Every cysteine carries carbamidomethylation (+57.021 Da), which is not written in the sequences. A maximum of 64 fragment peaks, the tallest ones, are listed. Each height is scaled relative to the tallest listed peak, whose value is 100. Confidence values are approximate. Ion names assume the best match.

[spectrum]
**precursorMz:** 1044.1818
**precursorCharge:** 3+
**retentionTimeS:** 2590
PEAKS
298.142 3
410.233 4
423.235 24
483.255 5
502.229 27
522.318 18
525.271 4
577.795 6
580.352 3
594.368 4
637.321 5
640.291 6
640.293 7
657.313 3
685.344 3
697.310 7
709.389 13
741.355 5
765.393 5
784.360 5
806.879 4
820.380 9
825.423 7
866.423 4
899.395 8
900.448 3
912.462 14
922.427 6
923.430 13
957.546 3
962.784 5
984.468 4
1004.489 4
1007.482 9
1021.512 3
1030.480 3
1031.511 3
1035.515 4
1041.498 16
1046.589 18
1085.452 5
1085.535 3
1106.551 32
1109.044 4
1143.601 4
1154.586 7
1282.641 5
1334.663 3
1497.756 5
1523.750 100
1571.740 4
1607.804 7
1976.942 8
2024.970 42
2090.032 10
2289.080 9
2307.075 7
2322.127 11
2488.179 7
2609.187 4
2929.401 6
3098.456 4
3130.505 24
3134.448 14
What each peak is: y3 +TFR (423.235); y5 +DV (637.321); y6 +Q (765.393); y7 +F (912.462); y8 +E (1041.498); y9 +I (1154.586); y9^2+ (577.795); y11 +GA (1282.641); y12^2+ +S (685.344); y14 +PG (1523.750); y18 (2024.970); y21 +PNA (2307.075); b4 (410.233); b6 +IA (594.368); b7 +D (709.389); b10 +DPN (1035.515); b11 +A (1106.551); b20 (1976.942); b21 +I (2090.032); b25 (2609.187); y18-17^2+ (1004.489); y21-18 (2289.080); y27-17 (2929.401); p (3130.505); internal APE (298.142); internal PGSGAI (483.255); internal PEFQ (502.229); internal PQIAD (525.271); internal PQIADD (640.293)
Best hit: LAPQIADDPNAPEFQPGSGAIEFQDVTFR
How sure: very strong, 99%
Backbone bonds with an ion: 16 of 28
Observed mass: 3129.524 Da
Order not fixed by the main ion series: L1-Q4, I5-A6, P9-N10, P12-Q15, P16-G17, G19-A20, T27-R29

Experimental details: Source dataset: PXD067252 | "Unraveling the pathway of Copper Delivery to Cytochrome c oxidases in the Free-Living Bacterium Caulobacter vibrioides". In terms of species, the sample is from Caulobacter vibrioides NA1000. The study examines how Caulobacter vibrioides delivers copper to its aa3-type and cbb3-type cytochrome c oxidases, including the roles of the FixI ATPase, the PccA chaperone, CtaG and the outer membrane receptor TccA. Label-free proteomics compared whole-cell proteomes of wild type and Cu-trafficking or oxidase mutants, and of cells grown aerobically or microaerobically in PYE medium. Sample conditions: strain: NA1000; material: whole cells. The digestion used trypsin. Spectra from timsTOF Pro.